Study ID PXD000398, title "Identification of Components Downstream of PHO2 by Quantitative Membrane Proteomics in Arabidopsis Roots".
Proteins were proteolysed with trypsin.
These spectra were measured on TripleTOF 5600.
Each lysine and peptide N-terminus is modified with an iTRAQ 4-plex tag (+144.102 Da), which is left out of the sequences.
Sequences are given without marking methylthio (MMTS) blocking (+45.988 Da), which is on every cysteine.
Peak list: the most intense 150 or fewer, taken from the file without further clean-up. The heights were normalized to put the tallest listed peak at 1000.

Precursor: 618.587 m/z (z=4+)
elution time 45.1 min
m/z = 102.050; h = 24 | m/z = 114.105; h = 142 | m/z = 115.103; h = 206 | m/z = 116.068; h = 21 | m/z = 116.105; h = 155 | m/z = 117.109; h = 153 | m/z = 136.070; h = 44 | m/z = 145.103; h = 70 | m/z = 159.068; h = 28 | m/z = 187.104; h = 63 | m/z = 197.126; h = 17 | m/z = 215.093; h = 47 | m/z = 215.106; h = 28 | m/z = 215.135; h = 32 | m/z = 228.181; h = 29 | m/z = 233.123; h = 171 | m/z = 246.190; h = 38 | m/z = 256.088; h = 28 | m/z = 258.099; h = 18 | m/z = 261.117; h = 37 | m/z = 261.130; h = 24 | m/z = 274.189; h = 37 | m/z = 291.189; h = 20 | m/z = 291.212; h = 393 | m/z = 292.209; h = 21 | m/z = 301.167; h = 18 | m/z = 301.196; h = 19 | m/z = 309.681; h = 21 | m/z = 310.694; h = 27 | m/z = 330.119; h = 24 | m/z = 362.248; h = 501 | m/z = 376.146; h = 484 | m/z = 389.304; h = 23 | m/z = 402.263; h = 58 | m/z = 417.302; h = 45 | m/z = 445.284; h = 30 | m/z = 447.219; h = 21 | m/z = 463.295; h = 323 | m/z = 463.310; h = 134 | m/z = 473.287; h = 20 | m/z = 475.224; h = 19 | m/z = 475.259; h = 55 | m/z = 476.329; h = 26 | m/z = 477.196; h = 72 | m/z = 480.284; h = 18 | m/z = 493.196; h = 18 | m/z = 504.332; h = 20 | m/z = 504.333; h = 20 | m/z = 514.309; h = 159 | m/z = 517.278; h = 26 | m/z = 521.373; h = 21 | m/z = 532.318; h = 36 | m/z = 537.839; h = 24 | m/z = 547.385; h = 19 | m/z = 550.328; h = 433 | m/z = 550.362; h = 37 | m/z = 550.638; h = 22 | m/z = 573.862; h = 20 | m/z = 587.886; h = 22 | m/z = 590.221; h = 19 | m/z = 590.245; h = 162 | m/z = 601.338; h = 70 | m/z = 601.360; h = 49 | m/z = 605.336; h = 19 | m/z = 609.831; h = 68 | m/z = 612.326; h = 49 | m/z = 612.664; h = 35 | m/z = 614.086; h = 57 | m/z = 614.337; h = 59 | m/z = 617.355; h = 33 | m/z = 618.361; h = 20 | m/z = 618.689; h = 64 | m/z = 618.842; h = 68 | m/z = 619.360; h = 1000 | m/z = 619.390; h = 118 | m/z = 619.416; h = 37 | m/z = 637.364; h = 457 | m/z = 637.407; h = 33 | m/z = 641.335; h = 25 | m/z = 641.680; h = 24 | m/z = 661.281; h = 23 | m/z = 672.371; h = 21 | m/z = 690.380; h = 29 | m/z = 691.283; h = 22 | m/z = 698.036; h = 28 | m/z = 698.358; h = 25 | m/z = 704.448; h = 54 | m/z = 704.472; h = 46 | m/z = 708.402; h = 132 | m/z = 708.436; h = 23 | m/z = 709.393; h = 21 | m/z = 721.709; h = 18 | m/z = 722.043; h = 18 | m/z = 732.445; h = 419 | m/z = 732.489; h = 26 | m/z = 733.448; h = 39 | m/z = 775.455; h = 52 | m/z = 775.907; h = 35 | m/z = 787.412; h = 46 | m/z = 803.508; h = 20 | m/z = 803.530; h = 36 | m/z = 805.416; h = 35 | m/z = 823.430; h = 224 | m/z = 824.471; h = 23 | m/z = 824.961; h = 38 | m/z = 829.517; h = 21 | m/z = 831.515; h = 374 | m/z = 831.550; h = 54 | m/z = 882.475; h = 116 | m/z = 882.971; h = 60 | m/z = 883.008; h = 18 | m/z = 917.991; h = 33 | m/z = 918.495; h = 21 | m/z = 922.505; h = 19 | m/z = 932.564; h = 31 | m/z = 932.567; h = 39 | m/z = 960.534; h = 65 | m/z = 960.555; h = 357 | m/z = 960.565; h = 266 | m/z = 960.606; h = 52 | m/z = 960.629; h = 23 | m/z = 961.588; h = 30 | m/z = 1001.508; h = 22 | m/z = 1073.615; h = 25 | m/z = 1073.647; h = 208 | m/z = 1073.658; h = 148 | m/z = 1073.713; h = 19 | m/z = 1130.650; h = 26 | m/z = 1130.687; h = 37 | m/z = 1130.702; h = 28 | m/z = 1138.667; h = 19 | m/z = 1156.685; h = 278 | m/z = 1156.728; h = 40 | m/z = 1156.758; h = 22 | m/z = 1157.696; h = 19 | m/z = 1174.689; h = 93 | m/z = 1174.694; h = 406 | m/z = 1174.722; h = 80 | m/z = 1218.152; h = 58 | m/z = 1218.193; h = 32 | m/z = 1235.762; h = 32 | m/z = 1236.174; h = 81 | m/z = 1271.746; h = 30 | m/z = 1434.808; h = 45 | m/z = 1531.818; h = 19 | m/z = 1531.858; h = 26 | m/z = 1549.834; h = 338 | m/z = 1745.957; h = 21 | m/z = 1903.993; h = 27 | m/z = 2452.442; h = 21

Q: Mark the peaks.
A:
* 291.212 = y(1) +K
* 362.248 = y(2) +A
* 463.295 = y(3) +T
* 550.328 = y(4) +S
* 637.364 = y(5) +S
* 708.402 = y(6) +A
* 823.430 = y(7) +D
* 922.505 = y(8) +V
* 417.302 = b(1) +K
* 504.333 = b(2) +S
* 732.445 = b(4) +DL
* 831.515 = b(5) +V
* 960.565 = b(6) +E
* 1073.647 = b(7) +L
* 1174.694 = b(8) +T
* 1271.746 = b(9) +P
* 1434.808 = b(10) +Y
* 1549.834 = b(11) +D
* 824.961 = b(12)²⁺ +V
* 882.475 = b(13)²⁺ +D
* 917.991 = b(14)²⁺ +A
* 274.189 = y(1)-NH3
* 445.284 = y(3)-H2O
* 532.318 = y(4)-H2O
* 690.380 = y(6)-H2O
* 805.416 = y(7)-H2O
* 601.360 = b(3)-H2O
* 1156.685 = b(8)-H2O
* 709.393 = b(10)-NH3²⁺
* 1531.818 = b(11)-H2O
* 1903.993 = b(15)-H2O
* 389.304 = a(1)
* 932.564 = a(6)
* 614.086 = prec-H2O⁴⁺
* 614.337 = prec-NH3⁴⁺
* 1236.174 = prec²⁺
* 475.259 = int. LTPY
* 477.196 = int. TPYD
* 493.196 = int. YDVD
* 590.245 = int. PYDVD
* 661.281 = int. PYDVDA
* 114.105 = tag reporter
* 115.103 = tag reporter
* 116.105 = tag reporter
* 117.109 = tag reporter
* 733.448 = b(4) 13C
* 882.971 = b(13)²⁺ 13C
* 918.495 = b(14)²⁺ 13C
* 1157.696 = b(8)-H2O 13C

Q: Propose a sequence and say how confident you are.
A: KSDLVELTPYDVDASSTAK
Match confidence: near certain, 99%
Not ruled out: none close

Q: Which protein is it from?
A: Eukaryotic aspartyl protease family protein (At3g02740, Q9M8R6), residues 122 to 140; it is shared, with other genes numbering 2.

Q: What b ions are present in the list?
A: b1, b2, b4, b5, b6, b7, b8, b9, b10, b11, b12, b13 and b14.

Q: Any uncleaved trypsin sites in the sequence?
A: Missed cleavages: 1; C-terminal to K1.

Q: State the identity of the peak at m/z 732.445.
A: The peak at m/z 732.445 belongs to b(4), i.e. the first 4 residues (KSDL), charge 1+.